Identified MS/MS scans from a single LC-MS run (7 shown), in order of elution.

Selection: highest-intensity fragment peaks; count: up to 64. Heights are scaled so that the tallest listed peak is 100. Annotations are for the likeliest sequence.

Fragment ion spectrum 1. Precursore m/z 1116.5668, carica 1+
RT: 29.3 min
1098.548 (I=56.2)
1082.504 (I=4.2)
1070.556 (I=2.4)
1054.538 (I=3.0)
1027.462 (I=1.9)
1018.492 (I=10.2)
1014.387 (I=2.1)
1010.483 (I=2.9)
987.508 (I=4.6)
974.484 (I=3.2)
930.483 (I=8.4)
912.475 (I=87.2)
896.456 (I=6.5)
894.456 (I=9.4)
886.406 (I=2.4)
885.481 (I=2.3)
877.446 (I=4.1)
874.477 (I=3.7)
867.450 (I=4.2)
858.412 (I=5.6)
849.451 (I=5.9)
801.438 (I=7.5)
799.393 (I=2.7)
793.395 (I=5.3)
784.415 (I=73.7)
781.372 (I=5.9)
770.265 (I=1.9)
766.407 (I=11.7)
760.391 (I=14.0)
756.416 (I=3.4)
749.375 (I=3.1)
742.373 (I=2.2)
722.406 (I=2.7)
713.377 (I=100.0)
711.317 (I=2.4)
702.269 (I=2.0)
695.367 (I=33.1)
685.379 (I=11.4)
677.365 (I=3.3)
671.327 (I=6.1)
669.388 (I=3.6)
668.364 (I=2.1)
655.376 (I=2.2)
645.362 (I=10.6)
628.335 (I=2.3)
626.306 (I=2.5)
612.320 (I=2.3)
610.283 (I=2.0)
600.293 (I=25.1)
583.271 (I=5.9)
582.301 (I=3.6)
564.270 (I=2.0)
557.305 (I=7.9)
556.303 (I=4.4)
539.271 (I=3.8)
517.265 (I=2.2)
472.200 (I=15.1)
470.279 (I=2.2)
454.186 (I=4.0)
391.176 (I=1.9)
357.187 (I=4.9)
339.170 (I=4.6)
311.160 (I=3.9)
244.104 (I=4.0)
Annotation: 517.265 y(4), 645.362 y(5), 760.391 y(6), 987.508 y(8), 472.200 b(4), 600.293 b(5), 713.377 b(6), 784.415 b(7), 912.475 b(8), 628.335 y(5)-NH3, 742.373 y(6)-H2O, 454.186 b(4)-H2O, 583.271 b(5)-NH3, 695.367 b(6)-H2O, 766.407 b(7)-H2O, 894.456 b(8)-H2O, 685.379 a(6), 756.416 a(7), 1098.548 precursor-H2O
Potential peptides:
  ENIDKIAQW, 99%
Order taken from the database: N2-I3

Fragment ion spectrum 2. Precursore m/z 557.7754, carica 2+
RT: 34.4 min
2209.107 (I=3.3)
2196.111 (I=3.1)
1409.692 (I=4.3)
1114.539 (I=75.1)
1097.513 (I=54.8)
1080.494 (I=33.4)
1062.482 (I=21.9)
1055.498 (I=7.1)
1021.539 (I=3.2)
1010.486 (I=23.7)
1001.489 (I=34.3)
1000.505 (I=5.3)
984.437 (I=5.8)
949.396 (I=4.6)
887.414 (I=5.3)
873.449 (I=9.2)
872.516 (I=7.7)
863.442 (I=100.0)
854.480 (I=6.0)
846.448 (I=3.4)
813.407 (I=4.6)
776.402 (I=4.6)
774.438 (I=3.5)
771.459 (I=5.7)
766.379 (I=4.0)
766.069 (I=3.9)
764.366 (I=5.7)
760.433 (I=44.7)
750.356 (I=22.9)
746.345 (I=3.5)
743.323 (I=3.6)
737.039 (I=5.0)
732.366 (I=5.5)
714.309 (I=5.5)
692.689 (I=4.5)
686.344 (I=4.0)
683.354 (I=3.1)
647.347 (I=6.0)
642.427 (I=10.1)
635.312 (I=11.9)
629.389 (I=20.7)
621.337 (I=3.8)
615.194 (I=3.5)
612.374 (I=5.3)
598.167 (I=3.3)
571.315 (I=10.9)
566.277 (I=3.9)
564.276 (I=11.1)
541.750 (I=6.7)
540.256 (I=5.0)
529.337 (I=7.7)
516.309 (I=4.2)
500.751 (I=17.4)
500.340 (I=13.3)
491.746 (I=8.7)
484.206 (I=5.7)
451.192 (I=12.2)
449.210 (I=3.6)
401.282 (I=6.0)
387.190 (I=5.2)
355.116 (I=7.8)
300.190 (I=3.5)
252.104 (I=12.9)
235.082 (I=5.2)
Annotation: 401.282 y(3), 500.340 y(4), 629.389 y(5), 760.433 y(6), 863.442 y(7), 1000.505 y(8), 500.751 y(8)^2, 252.104 b(2), 355.116 b(3), 615.194 b(5), 612.374 y(5)-NH3, 491.746 y(8)-H2O^2, 235.082 b(2)-NH3, 598.167 b(5)-NH3, 1114.539 precursor
Potential peptides:
  NHCMEVIRL, 99%
Order taken from the database: I7-L9
Another precursor seems to contribute: EITELILQR [z=2] - 529.337 y(4), 642.427 y(5), 771.459 y(6), 872.516 y(7)

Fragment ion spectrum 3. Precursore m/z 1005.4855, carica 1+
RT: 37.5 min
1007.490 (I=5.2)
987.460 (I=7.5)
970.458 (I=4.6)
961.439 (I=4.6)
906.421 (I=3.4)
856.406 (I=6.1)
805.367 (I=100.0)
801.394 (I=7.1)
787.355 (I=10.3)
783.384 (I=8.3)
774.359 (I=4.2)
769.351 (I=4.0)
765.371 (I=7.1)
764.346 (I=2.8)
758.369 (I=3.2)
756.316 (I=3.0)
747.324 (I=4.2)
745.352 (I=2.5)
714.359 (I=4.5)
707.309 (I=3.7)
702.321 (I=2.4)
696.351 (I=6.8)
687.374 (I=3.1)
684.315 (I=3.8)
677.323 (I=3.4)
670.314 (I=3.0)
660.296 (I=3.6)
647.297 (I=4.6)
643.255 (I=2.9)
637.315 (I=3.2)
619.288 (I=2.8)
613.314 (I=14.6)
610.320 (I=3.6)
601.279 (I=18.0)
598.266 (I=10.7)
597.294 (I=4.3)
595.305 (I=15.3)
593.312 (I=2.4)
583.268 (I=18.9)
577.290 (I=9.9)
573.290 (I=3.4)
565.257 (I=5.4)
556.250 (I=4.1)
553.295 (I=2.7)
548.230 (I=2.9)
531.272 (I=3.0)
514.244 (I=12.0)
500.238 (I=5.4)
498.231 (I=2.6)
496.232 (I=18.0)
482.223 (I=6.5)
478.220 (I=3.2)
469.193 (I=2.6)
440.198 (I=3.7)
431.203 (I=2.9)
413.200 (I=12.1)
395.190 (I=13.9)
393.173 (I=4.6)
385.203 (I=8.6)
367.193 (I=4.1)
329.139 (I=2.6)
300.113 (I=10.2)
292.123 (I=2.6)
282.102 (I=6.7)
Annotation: 292.123 y(2), 393.173 y(3), 805.367 y(7), 413.200 b(4), 500.238 b(5), 613.314 b(6), 714.359 b(7), 801.394 b(8), 787.355 y(7)-H2O, 395.190 b(4)-H2O, 482.223 b(5)-H2O, 595.305 b(6)-H2O, 696.351 b(7)-H2O, 783.384 b(8)-H2O, 385.203 a(4), 987.460 precursor-H2O, 282.102 PDS-H2O internal, 300.113 PDS internal, 514.244 PDSIT internal, 601.279 PDSITS internal
Potential peptides:
  TVPDSITSW, 99%
From protein: CD109 antigen (CD109, Q6YHK3)
Order taken from the database: T1-V2, P3-D4

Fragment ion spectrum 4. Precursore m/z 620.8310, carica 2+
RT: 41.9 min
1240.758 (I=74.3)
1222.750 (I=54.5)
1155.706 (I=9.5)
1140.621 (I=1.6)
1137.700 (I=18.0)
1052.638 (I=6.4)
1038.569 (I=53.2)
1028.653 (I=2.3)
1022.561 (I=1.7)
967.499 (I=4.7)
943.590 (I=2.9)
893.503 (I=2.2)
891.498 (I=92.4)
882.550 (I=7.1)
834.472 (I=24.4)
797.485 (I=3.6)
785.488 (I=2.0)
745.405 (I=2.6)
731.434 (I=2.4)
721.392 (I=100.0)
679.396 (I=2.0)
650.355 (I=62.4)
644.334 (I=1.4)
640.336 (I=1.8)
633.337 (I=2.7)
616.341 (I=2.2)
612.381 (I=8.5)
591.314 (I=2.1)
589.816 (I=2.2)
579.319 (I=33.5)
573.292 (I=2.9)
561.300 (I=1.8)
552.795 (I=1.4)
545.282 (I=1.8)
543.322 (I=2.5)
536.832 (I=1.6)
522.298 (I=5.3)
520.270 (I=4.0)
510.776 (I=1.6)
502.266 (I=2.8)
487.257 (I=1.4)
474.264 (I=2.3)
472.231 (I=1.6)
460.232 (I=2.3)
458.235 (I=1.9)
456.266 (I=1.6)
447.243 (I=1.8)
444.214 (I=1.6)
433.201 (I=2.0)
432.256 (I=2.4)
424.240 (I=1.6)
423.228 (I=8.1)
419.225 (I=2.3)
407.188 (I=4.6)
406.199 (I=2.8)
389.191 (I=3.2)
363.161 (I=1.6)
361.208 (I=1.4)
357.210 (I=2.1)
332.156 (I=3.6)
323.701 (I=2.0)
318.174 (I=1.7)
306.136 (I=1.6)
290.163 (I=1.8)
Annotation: 423.228 y(3), 522.298 y(4), 579.319 y(5), 650.355 y(6), 721.392 y(7), 834.472 y(8), 891.498 y(9), 1038.569 y(10), 407.188 b(4), 520.270 b(5), 591.314 b(6), 406.199 y(3)-NH3, 561.300 y(5)-H2O, 633.337 y(6)-NH3, 510.776 y(10)-H2O^2, 332.156 b(3)-H2O, 502.266 b(5)-H2O, 573.292 b(6)-H2O, 644.334 b(7)-H2O, 306.136 TFG internal, 318.174 FGL internal, 419.225 TFGL internal
Potential peptides:
  TTFGLAAGVFTR, 99%
From protein: 4-trimethylaminobutyraldehyde dehydrogenase (ALDH9A1, P49189)
Order taken from the database: F10-R12

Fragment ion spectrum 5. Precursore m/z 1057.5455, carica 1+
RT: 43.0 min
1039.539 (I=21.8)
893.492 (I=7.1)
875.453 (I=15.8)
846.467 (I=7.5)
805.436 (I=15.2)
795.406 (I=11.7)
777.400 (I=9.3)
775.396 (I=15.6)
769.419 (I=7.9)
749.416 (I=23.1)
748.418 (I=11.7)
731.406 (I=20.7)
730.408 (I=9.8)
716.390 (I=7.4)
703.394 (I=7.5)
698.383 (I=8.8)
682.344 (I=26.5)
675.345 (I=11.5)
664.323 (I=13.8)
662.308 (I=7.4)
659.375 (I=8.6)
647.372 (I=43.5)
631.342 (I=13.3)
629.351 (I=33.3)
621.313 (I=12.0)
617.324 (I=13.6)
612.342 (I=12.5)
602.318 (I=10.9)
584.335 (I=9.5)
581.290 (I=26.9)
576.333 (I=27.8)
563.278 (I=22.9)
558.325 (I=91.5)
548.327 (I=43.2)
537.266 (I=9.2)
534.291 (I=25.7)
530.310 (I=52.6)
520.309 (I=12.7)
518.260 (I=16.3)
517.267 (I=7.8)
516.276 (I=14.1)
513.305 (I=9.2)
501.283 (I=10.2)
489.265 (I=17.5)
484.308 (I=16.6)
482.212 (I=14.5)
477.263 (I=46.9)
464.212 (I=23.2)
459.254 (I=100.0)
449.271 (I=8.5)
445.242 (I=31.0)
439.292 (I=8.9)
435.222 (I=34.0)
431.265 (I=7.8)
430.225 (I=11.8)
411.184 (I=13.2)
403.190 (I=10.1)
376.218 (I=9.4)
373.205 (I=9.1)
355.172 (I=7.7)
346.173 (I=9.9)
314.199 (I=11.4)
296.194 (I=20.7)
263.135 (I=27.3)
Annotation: 411.184 y(4), 482.212 y(5), 581.290 y(6), 682.344 y(7), 795.406 y(8), 263.135 b(2), 376.218 b(3), 477.263 b(4), 576.333 b(5), 647.372 b(6), 748.418 b(7), 805.436 b(8), 464.212 y(5)-H2O, 563.278 y(6)-H2O, 664.323 y(7)-H2O, 777.400 y(8)-H2O, 558.325 b(5)-H2O, 629.351 b(6)-H2O, 730.408 b(7)-H2O, 449.271 a(4), 1039.539 precursor-H2O, 296.194 VIT-H2O internal, 314.199 VIT internal, 373.205 TVAT internal
Potential peptides:
  YVITVATGSF, 99%
From protein: Alsin (ALS2, Q96Q42)
Order taken from the database: Y1-V2, S9-F10

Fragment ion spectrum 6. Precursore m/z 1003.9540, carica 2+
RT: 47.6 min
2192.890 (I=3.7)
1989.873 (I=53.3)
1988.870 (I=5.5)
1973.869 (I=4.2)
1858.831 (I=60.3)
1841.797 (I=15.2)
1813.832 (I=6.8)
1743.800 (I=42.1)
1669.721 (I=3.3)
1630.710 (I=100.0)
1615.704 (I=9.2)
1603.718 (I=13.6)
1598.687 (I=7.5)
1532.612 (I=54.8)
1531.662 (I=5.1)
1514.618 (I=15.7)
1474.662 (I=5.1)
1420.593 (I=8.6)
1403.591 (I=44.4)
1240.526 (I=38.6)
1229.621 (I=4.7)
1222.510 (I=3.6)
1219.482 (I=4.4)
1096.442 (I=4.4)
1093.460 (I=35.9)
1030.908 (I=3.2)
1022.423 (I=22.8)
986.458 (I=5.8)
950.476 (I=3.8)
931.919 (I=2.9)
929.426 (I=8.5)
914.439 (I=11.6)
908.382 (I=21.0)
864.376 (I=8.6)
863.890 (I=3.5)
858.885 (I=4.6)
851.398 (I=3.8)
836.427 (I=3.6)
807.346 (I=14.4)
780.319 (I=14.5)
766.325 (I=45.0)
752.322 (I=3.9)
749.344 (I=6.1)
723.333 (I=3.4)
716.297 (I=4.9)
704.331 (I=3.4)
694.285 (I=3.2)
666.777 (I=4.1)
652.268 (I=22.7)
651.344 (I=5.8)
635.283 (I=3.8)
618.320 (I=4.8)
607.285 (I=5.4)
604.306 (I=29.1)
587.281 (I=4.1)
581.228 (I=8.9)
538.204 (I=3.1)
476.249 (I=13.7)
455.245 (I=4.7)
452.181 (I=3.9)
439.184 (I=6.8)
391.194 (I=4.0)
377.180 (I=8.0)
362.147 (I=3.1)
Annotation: 377.180 y(3), 476.249 y(4), 604.306 y(5), 914.439 y(7), 452.181 b(4), 581.228 b(5), 652.268 b(6), 780.319 b(7), 908.382 b(8), 1022.423 b(9), 1093.460 b(10), 1240.526 b(11), 1403.591 b(12), 1531.662 b(13), 766.325 b(13)^2, 1630.710 b(14), 1743.800 b(15), 929.426 b(16)^2, 587.281 y(5)-NH3, 1222.510 b(11)-H2O, 1514.618 b(13)-NH3, 807.346 b(14)-NH3^2, 863.890 b(15)-NH3^2, 752.322 a(7), 391.194 YQV internal
Potential peptides:
  AQHDEAQQNAFYQVLNM, 99%
From protein: Immunoglobulin G-binding protein A (spa, P38507)
Order taken from the database: A1-D4

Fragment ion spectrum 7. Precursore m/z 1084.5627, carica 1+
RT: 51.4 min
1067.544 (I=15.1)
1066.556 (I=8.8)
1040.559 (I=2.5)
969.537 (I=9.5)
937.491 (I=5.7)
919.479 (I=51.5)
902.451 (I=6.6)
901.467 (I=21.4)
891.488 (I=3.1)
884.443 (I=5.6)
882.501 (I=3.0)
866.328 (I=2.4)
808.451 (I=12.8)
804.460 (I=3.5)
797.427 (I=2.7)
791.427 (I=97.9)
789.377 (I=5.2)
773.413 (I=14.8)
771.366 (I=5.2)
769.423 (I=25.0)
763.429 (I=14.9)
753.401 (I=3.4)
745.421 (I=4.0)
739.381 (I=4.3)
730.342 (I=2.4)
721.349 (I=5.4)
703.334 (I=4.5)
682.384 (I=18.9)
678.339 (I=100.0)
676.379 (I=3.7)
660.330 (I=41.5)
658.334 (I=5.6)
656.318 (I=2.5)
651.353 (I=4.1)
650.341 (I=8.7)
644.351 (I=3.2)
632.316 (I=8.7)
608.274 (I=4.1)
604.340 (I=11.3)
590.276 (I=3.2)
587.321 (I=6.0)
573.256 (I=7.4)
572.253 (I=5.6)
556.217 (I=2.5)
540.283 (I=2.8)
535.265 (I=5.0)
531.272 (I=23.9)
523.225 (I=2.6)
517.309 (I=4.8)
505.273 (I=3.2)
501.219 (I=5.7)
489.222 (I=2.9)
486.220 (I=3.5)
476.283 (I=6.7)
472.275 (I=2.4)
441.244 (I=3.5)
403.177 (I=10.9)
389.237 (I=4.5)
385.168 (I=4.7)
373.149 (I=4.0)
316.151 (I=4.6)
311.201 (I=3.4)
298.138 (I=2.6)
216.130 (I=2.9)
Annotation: 682.384 y(5), 769.423 y(6), 882.501 y(7), 969.537 y(8), 316.151 b(3), 403.177 b(4), 531.272 b(5), 678.339 b(6), 791.427 b(7), 919.479 b(8), 385.168 b(4)-H2O, 660.330 b(6)-H2O, 773.413 b(7)-H2O, 901.467 b(8)-H2O, 902.451 b(8)-NH3, 650.341 a(6), 763.429 a(7), 891.488 a(8), 1066.556 precursor-H2O, 1067.544 precursor-NH3, 216.130 SK internal, 476.283 ISKF internal, 517.309 KFLQ internal, 651.353 a(6) iso1
Potential peptides:
  DSISKFLQF, 99%
Order taken from the database: none

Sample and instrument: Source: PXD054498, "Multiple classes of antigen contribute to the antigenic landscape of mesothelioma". The specimen is from Homo sapiens. Sample details: material: pleural effusion cells; clinical group: epithelioid malignant pleural mesothelioma; extract: HLA class I peptides (W6/32 immunoprecipitation). These peptides were analyzed without prior protease digestion. The experiment used Bruker Daltonics timsTOF series as its mass spectrometer.